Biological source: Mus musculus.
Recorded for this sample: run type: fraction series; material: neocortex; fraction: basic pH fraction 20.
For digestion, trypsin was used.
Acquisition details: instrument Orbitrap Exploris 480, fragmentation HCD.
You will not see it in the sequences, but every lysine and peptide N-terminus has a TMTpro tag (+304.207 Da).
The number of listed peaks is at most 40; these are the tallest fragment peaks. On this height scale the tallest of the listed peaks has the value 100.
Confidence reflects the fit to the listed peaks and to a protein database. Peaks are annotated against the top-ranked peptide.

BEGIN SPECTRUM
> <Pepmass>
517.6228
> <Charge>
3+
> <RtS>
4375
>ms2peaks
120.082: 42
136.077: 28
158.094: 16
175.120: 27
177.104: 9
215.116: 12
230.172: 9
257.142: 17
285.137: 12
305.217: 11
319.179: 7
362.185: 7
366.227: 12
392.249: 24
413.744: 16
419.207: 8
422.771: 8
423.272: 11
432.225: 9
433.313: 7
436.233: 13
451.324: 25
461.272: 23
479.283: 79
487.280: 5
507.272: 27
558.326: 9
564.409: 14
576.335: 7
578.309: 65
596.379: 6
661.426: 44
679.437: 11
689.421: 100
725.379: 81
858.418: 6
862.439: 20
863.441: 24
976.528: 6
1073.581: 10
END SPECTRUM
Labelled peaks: y1 +R at 175.120 | y4 +GFG at 436.233 | y5 +A at 507.272 | y6 +A at 578.309 | y7 +F at 725.379 | y8 +H at 862.439 | b1 +S at 392.249 | b2 +S at 479.283 | b3 +P at 576.335 | b4 +L at 689.421 | b5 2+ +H at 413.744 | b6 2+ +F at 487.280 | y1-NH3 at 158.094 | y2-NH3 at 215.116 | y3-NH3 at 362.185 | y4-NH3 at 419.207 | b2-H2O at 461.272 | b3-H2O at 558.326 | a4 at 661.426 | int(HF-CO) at 257.142 | int(HF) at 285.137 | immonium F at 120.082 | tag ion at 305.217
Leading candidate: SSPLHFAAGFGR [secure, 99%]
Mods: only the fixed ones; Calculated mass: 1549.8326 Da; Precursor error: +9.0 ppm; Intensity explained: 77%; Bonds covered: 9 of 11; Protein match: Poly [ADP-ribose] polymerase tankyrase-1 (Tnks, Q6PFX9); Taxon: Mus musculus; Observed mass: 1549.847 Da; Residues whose order the peaks leave open: G9-G11